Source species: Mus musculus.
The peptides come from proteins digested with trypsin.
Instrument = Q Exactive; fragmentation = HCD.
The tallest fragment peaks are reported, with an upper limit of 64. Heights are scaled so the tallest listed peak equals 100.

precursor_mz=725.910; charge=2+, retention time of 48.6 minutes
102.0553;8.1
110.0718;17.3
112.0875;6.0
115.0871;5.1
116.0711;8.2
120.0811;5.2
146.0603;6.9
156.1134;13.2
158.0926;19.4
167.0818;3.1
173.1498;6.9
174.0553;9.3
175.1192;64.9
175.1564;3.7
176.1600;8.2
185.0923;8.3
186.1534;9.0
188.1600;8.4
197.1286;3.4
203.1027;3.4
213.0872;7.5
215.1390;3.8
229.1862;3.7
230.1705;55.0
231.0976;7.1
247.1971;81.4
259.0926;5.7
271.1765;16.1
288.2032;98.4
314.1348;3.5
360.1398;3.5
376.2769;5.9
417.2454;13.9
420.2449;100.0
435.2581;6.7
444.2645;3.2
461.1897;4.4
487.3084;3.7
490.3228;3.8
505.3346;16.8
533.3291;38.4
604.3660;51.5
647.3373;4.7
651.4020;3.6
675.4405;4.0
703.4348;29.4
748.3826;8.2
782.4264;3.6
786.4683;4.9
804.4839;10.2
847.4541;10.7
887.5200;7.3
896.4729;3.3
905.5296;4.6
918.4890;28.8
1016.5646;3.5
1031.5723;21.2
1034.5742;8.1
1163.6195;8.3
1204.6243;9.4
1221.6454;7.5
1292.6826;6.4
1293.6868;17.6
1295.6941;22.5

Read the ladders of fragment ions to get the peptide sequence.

A neutral mass of 1449.805 Da follows from the precursor at m/z 725.910 with charge 2+.

y ladder (C-terminus first), start = water + proton (19.018):
y1 175.1192: +156.1014 = R
y2 288.2032: +113.0840 = L/I
y3 417.2454: +129.0422 = E
y5 647.3373: +230.0919 = a mass that would fit E + T, or M + V
y6 748.3826: +101.0453 = T
y7 847.4541: +99.0715 = V
y8 918.4890: +71.0349 = A
y9 1031.5723: +113.0833 = L/I
Between the last y ion and the whole peptide (MH+): 419.24 = W(+3.99) with the terminal +229.16

The b series is read from the N-terminus and starts from a proton (1.007):
b1 420.2449: +419.2376 = W(+3.99) with the terminal +229.16
b2 533.3291: +113.0842 = L/I
b3 604.3660: +71.0369 = A
b4 703.4348: +99.0688 = V
b5 804.4839: +101.0491 = T
b6 905.5296: +101.0457 = T
b7 1034.5742: +129.0446 = E
b8 1163.6195: +129.0453 = E
MH+ minus water minus the last b ion: 269.18 = a mass that would fit L/I + R

Result: [TMT6plex]-W[Trp->Kynurenin]IAVTTEEIR, 1449.803 Da (calculated). The steps do not tell L from I, so the letters chosen there are not shown by the ladders.

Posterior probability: 0.90
Peak labels:
* 102.06 = immonium E
* 112.09 = immonium R-NH3
* 158.09 = y1-NH3
* 175.12 = y1
* 185.09 = internal TT-H2O
* 203.10 = internal TT
* 213.09 = internal TE-H2O
* 230.17 = intact tag
* 231.10 = internal TE
* 259.09 = internal EE
* 271.18 = y2-NH3
* 288.20 = y2
* 360.14 = internal TEE
* 417.25 = y3
* 420.24 = b1
* 461.19 = internal TTEE
* 505.33 = a2
* 533.33 = b2
* 604.37 = b3
* 647.34 = y5
* 675.44 = a4
* 703.43 = b4
* 748.38 = y6
* 786.47 = b5-H2O
* 804.48 = b5
* 847.45 = y7
* 887.52 = b6-H2O
* 905.53 = b6
* 918.49 = y8
* 1016.56 = b7-H2O
* 1031.57 = y9
* 1034.57 = b7
* 1163.62 = b8